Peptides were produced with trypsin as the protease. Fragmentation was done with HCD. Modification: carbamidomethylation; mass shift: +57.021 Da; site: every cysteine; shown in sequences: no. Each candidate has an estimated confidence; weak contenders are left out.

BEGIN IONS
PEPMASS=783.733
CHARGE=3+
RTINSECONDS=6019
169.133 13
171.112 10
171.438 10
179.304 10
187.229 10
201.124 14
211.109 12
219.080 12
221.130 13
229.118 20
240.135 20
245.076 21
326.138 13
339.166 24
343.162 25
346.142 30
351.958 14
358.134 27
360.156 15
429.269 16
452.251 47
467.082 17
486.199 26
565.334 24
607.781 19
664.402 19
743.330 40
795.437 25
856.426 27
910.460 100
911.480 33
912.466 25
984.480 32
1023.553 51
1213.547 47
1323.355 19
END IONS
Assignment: KEPDSWIQNDLIDMVISFAK
Conf.: 0.99
Molecular formula: C106H165N25O33S | Bonds covered: 10 of 19 | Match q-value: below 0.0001 | Measured neutral mass: 2348.177 Da
What each peak is: 452.251 is y4 | 565.334 is y5 | 664.402 is y6 | 795.437 is y7 | 910.460 is y8 | 1023.553 is y9 | 743.330 is b6 | 856.426 is b7 | 984.480 is b8 | 1213.547 is b10 | 201.124 is y2-NH3 | 240.135 is b2-H2O | 229.118 is int DL | 343.162 is int NDL | 346.142 is int DMV | 358.134 is int QND | 360.156 is int IDM | 486.199 is int PDSW